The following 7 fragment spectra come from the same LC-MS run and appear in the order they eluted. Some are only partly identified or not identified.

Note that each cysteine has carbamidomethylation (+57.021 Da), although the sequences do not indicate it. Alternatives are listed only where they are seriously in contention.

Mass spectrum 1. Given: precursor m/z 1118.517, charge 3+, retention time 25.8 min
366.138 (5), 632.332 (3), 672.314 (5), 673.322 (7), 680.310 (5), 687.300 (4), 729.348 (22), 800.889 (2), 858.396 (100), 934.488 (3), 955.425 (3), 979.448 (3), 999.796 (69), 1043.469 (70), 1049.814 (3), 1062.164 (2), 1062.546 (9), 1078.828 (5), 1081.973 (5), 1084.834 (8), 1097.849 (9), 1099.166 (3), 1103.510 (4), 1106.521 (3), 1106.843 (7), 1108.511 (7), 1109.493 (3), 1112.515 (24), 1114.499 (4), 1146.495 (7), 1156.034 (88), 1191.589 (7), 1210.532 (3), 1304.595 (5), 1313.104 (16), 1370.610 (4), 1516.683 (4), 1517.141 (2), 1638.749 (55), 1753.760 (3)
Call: AVADTRDQADGSRASVDSGSSEEQGGSSRALVST, probable
Modified residues: none | Formula: C130H217N45O59 | Share of listed intensity explained: 71% | Cleavages seen: 9 of 33 | Organism: Homo sapiens | Residues whose order the peaks leave open: A1-R6, Q8-D10, G11-R13, A14-V16, S18-E22, G25-T34
Labelled peaks: b13++ at 672.314; b7+ at 729.348; b16++ at 800.889; b17++ at 858.396; y10+ at 934.488; b10+ at 1043.469; y11+ at 1062.546; b22++ at 1081.973; parent-H2O+++ at 1112.515; b23++ at 1146.495; y24++ at 1156.034; y12+ at 1191.589; b24++ at 1210.532; y27++ at 1313.104; y28++ at 1370.610; y17+ at 1638.749; y18+ at 1753.760

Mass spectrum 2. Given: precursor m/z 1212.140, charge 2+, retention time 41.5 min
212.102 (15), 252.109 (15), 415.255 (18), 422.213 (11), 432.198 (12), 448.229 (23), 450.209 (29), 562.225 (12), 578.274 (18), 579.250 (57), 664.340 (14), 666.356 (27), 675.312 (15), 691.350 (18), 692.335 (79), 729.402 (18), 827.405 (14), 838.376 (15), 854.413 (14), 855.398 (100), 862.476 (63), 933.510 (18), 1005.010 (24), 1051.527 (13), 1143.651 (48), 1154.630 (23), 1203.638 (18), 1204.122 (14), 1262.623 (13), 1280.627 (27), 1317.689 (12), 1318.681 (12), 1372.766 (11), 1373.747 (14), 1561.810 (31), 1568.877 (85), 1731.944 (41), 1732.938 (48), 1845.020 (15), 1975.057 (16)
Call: NPTHQ[+0.9840]IYPVTQPLAPVHNPISV, secure
Modified residues: deamidation on Q5 | Formula: C111H171N29O32 | Share of listed intensity explained: 85% | Cleavages seen: 11 of 21 | Organism: Homo sapiens | Residues whose order the peaks leave open: N1-P2, T3-H4, P8-V9, T10-Q11, P12-L13, P15-V16, H17-N18, P19-V22
Labelled peaks: b2+ at 212.102; int HN at 252.109; y4+ at 415.255; a4+ at 422.213; b4-H2O+ at 432.198; int PVHN at 448.229; b4+ at 450.209; b5-NH3+ at 562.225; b5+ at 579.250; a6+ at 664.340; y6+ at 666.356; b6-NH3+ at 675.312; b6+ at 692.335; a7+ at 827.405; b7-NH3+ at 838.376; b7+ at 855.398; y8+ at 862.476; y9+ at 933.510; b18++ at 1005.010; b9+ at 1051.527; y11+ at 1143.651; parent-NH3++ at 1203.638; b11-H2O+ at 1262.623; b11+ at 1280.627; y13+ at 1372.766; b14+ at 1561.810; y15+ at 1568.877; y16+ at 1731.944; y16+ M+1 at 1732.938; y17+ at 1845.020

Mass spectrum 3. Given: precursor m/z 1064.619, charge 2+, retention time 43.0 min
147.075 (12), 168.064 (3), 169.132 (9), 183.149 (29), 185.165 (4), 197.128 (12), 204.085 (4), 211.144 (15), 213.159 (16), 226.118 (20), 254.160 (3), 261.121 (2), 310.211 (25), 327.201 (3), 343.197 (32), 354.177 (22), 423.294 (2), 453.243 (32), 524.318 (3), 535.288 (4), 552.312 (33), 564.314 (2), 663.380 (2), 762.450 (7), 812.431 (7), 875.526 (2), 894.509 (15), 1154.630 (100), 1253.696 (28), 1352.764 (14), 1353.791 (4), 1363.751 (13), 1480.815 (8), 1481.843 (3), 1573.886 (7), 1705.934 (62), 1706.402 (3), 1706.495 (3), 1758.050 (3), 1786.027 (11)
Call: VLPIPQQVVPYPQRAVPVQ, secure
Modified residues: none | Formula: C100H162N26O25 | Share of listed intensity explained: 88% | Cleavages seen: 10 of 18 | Organism: Homo sapiens | Residues whose order the peaks leave open: V1-L2, P5-Q6, P10-Y11, P12-V16, P17-V18
Labelled peaks: y1+ at 147.075; int VP-CO at 169.132; int LP-CO at 183.149; a2+ at 185.165; int VP at 197.128; int LP at 211.144; b2+ at 213.159; int PQ at 226.118; int PY at 261.121; b3+ at 310.211; int QVV at 327.201; y3+ at 343.197; int PQQ at 354.177; b4+ at 423.294; int PQQV at 453.243; int PQQVV at 552.312; int PIPQQ at 564.314; int PIPQQV at 663.380; b8+ at 875.526; y8+ at 894.509; y10+ at 1154.630; y11+ at 1253.696; y12+ at 1352.764; y13+ at 1480.815; y15+ at 1705.934; b16+ at 1786.027

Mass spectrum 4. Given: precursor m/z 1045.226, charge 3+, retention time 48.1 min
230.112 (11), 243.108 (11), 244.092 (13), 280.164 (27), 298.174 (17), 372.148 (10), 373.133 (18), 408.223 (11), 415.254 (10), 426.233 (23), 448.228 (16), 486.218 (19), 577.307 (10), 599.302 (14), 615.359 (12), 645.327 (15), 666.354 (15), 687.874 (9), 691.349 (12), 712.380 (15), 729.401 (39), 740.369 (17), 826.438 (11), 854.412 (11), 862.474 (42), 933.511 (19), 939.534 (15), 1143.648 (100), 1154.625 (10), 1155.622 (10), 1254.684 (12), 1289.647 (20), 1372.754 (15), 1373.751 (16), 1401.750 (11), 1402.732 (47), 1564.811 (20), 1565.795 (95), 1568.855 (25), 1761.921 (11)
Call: N[+0.9840]QELLLNPTHQIYPVTQPLAPVHNPISV, favoured or NQ[+0.9840]ELLLNPTHQIYPVTQPLAPVHNPISV, outside chance
These differ only in where the modification sits.
Organism: Homo sapiens
Labelled peaks, taking the likeliest candidate: int TQ at 230.112; b2+ at 244.092; int PVT-H2O at 280.164; int PVT at 298.174; b3+ at 373.133; y4+ at 415.254; int LNPT at 426.233; int PVHN at 448.228; b4+ at 486.218; int PTHQI at 577.307; b5+ at 599.302; int PLAPVH at 615.359; b11++ at 645.327; y6+ at 666.354; b6+ at 712.380; int PTHQIY at 740.369; b7+ at 826.438; y8+ at 862.474; y9+ at 933.511; y11+ at 1143.648; y21++ at 1154.625; y12-NH3+ at 1254.684; b11+ at 1289.647; y13+ at 1372.754; y13+ M+1 at 1373.751; b12+ at 1402.732; b13+ at 1565.795; y15+ at 1568.855; b15+ at 1761.921

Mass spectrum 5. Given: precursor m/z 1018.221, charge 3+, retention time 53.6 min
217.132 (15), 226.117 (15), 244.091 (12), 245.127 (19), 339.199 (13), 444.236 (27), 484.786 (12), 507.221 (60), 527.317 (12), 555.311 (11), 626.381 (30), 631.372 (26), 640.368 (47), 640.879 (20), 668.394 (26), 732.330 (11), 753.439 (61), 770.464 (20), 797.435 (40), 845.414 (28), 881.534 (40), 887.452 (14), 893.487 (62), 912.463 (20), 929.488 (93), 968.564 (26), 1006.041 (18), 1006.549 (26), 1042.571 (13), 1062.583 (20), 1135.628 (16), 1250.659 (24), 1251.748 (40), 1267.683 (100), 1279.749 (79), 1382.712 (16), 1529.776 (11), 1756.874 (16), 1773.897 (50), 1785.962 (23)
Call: GRVMPVLKSPTIPFFDPQIPKLTDLEN, probable
Modified residues: none | Formula: C141H226N34O39S | Share of listed intensity explained: 82% | Cleavages seen: 10 of 26 | Organism: Homo sapiens | Residues whose order the peaks leave open: G1-M4, P5-L7, P10-I12, P13-F14, P17-Q18, P20-N27
Labelled peaks: int PF-CO at 217.132; int PQ at 226.117; y2-H2O+ at 244.091; int PF at 245.127; int PQI at 339.199; b4+ at 444.236; b9++ at 484.786; int PFFD at 507.221; int PKLTD at 555.311; b12-H2O++ at 631.372; int PKLTDL at 668.394; int PFFDPQ at 732.330; b7+ at 753.439; b8+ at 881.534; y15++ at 887.452; b16++ at 893.487; y8-NH3+ at 912.463; y8+ at 929.488; b9+ at 968.564; b18++ at 1006.041; b18++ M+1 at 1006.549; y9+ at 1042.571; b19++ at 1062.583; y11-NH3+ at 1250.659; a12+ at 1251.748; y11+ at 1267.683; b12+ at 1279.749; y12+ at 1382.712; y13+ at 1529.776; y15-NH3+ at 1756.874; y15+ at 1773.897; b16+ at 1785.962

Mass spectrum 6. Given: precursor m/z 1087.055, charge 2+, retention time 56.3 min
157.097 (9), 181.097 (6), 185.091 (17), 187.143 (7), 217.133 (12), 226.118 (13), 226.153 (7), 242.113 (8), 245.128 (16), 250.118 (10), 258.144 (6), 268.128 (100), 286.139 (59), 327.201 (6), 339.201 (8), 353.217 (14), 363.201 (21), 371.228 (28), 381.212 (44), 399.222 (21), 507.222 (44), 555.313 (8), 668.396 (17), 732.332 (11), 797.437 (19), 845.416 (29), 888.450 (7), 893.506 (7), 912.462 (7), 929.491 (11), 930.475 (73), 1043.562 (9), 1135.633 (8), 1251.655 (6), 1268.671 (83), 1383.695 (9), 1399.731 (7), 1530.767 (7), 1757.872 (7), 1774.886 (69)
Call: SPTIPFFDPQIPKLTDLEN[+0.9840], probable
Modified residues: deamidation on N19 | Formula: C101H153N21O32 | Share of listed intensity explained: 80% | Cleavages seen: 8 of 18 | Organism: Homo sapiens | Residues whose order the peaks leave open: S1-P2, P5-F6, P9-Q10, P12-N19
Labelled peaks: a2+ at 157.097; b2+ at 185.091; int PF-CO at 217.133; int PQ at 226.118; int PK at 226.153; int PF at 245.128; a3+ at 258.144; b3-H2O+ at 268.128; b3+ at 286.139; int PQI at 339.201; a4+ at 371.228; b4-H2O+ at 381.212; b4+ at 399.222; int PFFD at 507.222; int PKLTD at 555.313; int PKLTDL at 668.396; int PFFDPQ at 732.332; y8-H2O+ at 912.462; y8+ at 930.475; y9+ at 1043.562; y11+ at 1268.671; y12+ at 1383.695; y13+ at 1530.767; y15-NH3+ at 1757.872; y15+ at 1774.886

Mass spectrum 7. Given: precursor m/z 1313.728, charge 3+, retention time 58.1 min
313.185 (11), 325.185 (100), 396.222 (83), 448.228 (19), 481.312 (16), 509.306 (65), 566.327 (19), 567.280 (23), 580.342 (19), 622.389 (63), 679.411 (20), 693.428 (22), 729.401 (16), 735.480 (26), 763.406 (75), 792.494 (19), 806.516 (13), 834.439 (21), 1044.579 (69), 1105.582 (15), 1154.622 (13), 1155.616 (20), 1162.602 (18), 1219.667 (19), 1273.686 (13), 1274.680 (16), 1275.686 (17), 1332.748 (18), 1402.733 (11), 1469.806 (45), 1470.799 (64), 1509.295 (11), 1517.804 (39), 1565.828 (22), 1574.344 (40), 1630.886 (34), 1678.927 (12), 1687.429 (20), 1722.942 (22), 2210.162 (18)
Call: AVPVQALLLNQELLLNPTHQ[+0.9840]IYPVTQPLAPVHNPIS, probable
Modified residues: deamidation on Q20 | Formula: C182H292N46O51 | Share of listed intensity explained: 84% | Cleavages seen: 13 of 35 | Organism: Homo sapiens | Residues whose order the peaks leave open: A1-Q5, N10-L13, P17-Y22, P23-V24, T25-Q26, P27-L28, P30-S36
Labelled peaks: int QAL at 313.185; int PVQ at 325.185; int PVQA at 396.222; int PVHN at 448.228; int PVQAL at 509.306; b6+ at 566.327; int PVQALL at 622.389; b7+ at 679.411; y7+ at 763.406; b8+ at 792.494; y8+ at 834.439; y10+ at 1044.579; y20++ at 1105.582; y11-H2O+ at 1154.622; y11-NH3+ at 1155.616; y21++ at 1162.602; y12+ at 1273.686; y12+ M+1 at 1274.680; y23++ at 1275.686; y14+ at 1469.806; y14+ M+1 at 1470.799; y27-NH3++ at 1509.295; y27++ at 1517.804; y28-NH3++ at 1565.828; y28++ at 1574.344; y29++ at 1630.886; y30++ at 1687.429; y31++ at 1722.942; y20+ at 2210.162

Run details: Sample from Homo sapiens. The study asks whether peptides from dietary cow's milk proteins pass into human breast milk. Breast milk from mothers drinking a cup of bovine milk daily was compared, in blinded assays, with milk from mothers on a strict dairy-free diet, using LC-MS/MS peptide identification alongside Western blot and ELISA. Sample details: material: breast milk. The experiment used HCD for fragmentation.